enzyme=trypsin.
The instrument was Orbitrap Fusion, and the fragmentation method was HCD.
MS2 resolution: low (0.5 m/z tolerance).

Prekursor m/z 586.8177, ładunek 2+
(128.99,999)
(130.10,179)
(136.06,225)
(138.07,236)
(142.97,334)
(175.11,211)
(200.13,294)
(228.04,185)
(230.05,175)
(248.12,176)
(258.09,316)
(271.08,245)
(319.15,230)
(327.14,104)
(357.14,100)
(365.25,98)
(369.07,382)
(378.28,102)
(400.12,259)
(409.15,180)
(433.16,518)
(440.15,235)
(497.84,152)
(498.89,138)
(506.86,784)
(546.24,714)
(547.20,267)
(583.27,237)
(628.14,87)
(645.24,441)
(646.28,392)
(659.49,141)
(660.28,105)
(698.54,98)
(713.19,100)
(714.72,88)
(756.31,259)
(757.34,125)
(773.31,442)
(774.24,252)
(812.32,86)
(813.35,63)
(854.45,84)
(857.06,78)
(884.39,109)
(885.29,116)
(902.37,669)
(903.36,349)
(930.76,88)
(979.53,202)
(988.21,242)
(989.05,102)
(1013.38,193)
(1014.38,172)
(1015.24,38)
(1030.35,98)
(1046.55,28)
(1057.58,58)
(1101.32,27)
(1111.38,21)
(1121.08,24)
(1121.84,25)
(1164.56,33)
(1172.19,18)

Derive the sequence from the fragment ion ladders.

Taking the precursor at m/z 586.8177 with its charge of 2+, we get a neutral mass of 1171.621 Da.

With water plus a proton (19.018) as the starting point, the y ladder from the C-terminus reads:
y2 248.12: +229.10 = perhaps D + N, or K/Q + T (order unknown)
y3 319.15: +71.03 = A
y4 433.16: +114.01 = N
y5 546.24: +113.08 = L/I
y6 645.24: +99.00 = V
y7 773.31: +128.07 = K/Q
y8 902.37: +129.06 = E
y9 1030.35: +127.98 = K/Q
The gap from the last y ion to the whole peptide (MH+) is 142.28, which corresponds to a gap consistent with A + A

Series: b; read from: N-terminus; start: a proton (1.007):
b2 142.97: +141.96 = a gap consistent with A + A
b3 271.08: +128.11 = K/Q
b4 400.12: +129.04 = E
b? 854.45: +454.33 = a gap (residues unknown)
Delta mass, final b ion to full peptide (MH+ minus water): 300.17 = perhaps H + Y, or N + W (order unknown)

Result: [141.96](K/Q)E(K/Q)VLNA[229.10], incomplete where a mass is shown. Leu and Ile weigh the same, so both are written L.

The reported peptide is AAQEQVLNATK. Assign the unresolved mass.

141.96 = AA (calculated 142.074)
229.10 = TK (calculated 229.143)
Peptide mass: 1171.620 Da (calculated).

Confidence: firm
What each peak is: 128.99 (y1-H2O), 506.86 (y9-H2O^2+), 546.24 (y5), 902.37 (y8), 433.16 (y4), 773.31 (y7), 645.24 (y6), 903.36 (y8 13C), 142.97 (b2), 547.20 (y5 13C), 400.12 (b4), 756.31 (y7-NH3), 774.24 (y7 13C), 271.08 (b3), 319.15 (y3), 248.12 (y2), 230.05 (y2-H2O), 757.34 (y7-NH3 13C), 884.39 (y8-H2O), 1030.35 (y9), 854.45 (b8)